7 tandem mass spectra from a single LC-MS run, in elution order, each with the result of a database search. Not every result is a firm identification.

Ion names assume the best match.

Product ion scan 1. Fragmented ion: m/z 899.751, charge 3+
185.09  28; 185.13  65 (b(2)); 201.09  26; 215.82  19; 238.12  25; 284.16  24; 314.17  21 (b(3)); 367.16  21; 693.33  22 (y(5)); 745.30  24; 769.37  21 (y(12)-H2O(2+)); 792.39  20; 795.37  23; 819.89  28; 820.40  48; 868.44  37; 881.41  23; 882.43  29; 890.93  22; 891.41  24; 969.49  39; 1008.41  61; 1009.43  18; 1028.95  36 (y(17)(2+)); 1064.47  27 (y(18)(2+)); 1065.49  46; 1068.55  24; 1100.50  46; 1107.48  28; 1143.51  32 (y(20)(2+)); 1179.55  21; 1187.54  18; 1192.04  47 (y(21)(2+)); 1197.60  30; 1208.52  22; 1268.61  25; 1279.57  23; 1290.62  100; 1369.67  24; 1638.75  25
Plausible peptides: {"IAEPSAASSDDPNHPSQWIFQNER via the M+1 peak": "highly likely, 90%"}
Modifications: none
Theoretical neutral mass: 2695.2263 Da

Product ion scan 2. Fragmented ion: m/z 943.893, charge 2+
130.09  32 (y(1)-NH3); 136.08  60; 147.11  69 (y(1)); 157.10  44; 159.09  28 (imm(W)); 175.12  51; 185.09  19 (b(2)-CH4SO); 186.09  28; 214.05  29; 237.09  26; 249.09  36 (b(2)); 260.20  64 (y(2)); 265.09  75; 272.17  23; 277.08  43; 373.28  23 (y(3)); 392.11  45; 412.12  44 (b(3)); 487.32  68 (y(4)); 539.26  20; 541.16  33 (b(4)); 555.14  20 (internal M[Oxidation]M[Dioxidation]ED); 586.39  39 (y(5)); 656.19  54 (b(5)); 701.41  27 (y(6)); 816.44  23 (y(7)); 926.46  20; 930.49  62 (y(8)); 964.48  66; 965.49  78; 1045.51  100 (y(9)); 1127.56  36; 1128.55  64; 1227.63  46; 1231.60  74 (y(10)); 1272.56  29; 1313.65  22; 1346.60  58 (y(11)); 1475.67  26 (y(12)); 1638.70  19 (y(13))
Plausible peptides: {"TM[Oxidation]M[Dioxidation]EDWDNDDVNLLK": "highly likely, 90%"}
Modifications: oxidation on M2 and dioxidation on M3
Theoretical neutral mass: 1885.7710 Da

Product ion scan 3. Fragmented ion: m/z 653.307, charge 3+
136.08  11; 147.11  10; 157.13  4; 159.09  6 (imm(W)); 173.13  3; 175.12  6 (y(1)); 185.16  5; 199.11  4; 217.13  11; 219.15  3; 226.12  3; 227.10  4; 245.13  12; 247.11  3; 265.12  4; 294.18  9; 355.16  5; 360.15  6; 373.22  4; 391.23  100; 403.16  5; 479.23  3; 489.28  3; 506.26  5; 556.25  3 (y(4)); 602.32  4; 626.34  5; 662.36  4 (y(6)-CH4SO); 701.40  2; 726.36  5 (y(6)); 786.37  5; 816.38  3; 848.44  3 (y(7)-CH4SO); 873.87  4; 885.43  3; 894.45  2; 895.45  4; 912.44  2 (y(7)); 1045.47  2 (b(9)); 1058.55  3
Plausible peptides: {"KGSNWQDTQWGLFM[Oxidation]SR via the M+1 peak": "more likely than not, 70%"}

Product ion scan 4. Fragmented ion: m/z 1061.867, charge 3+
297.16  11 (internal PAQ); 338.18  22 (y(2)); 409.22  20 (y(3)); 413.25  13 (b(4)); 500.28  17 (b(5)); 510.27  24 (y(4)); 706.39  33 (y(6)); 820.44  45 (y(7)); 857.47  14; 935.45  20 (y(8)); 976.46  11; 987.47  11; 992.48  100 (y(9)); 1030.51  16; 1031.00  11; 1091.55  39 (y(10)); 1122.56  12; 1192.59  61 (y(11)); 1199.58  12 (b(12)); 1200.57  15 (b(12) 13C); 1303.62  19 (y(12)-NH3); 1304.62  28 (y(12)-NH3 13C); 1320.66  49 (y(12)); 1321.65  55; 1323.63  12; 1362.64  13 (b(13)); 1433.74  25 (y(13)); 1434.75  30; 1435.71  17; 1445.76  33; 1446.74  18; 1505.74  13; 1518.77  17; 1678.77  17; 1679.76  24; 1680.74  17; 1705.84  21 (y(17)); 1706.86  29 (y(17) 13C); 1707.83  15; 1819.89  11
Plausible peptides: {"KNGISPAQNM[Oxidation]AAYLGGSAIQTVGDNPVTAYR via the M+3 peak": "highly likely, 90%", "KNGISP[Oxidation]AQNMAAYLGGSAIQTVGDNPVTAYR via the M+3 peak": "less likely, 5%"}
Positional isomers that this scan does not fully resolve.
Modifications: oxidation on M10
Theoretical neutral mass: 3179.5670 Da

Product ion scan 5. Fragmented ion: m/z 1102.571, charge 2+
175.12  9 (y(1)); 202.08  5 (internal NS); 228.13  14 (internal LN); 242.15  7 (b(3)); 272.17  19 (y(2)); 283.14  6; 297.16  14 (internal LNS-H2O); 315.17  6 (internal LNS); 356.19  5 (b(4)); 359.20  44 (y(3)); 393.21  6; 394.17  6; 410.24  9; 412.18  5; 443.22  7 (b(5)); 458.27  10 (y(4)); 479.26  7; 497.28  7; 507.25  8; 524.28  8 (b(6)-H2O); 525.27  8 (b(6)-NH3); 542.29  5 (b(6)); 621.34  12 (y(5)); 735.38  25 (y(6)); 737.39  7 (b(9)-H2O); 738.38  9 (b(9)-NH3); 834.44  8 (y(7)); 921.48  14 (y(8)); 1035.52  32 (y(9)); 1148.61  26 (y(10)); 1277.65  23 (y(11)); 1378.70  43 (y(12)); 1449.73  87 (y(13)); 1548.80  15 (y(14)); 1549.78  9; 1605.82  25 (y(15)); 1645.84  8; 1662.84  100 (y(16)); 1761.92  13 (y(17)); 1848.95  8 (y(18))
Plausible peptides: {"GALNSVGGVATEINSVNYVSPR": "almost certain, 99%"}
Modifications: none
Theoretical neutral mass: 2203.1233 Da

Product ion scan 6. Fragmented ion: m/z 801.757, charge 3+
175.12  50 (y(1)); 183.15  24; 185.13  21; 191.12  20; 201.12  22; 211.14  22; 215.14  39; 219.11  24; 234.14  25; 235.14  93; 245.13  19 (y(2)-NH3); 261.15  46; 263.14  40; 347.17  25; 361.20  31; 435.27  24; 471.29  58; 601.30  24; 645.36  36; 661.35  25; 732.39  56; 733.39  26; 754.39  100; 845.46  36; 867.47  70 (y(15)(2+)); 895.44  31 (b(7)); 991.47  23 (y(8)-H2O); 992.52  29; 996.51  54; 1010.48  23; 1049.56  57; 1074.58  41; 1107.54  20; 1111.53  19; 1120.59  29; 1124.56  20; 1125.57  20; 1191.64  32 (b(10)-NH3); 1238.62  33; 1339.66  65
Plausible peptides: {"IKC[Propionamide]HDQVLISAIWHPTEPSR via the M+2 peak": "less likely, 25%", "SPGSPSRLPGSPPRPDVPYPSVR via the M+1 peak": "less likely, 15%"}
More than one peptide fits the precursor and some of the fragments.

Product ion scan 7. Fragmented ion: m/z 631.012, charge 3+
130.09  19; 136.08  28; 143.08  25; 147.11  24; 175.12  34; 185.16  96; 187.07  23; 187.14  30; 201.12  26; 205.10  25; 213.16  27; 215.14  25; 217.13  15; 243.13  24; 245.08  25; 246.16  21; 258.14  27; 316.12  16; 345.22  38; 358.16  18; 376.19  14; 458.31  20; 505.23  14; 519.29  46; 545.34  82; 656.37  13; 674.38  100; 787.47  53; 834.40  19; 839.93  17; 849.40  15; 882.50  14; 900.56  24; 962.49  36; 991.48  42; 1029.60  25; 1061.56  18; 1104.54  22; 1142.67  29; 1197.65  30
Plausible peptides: unknown

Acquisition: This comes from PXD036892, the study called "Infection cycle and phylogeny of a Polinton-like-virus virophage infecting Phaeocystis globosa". Recorded for this sample: method: Q Exactive HF. Digestion of the proteins employed trypsin. Tandem mass spectra were obtained by HCD.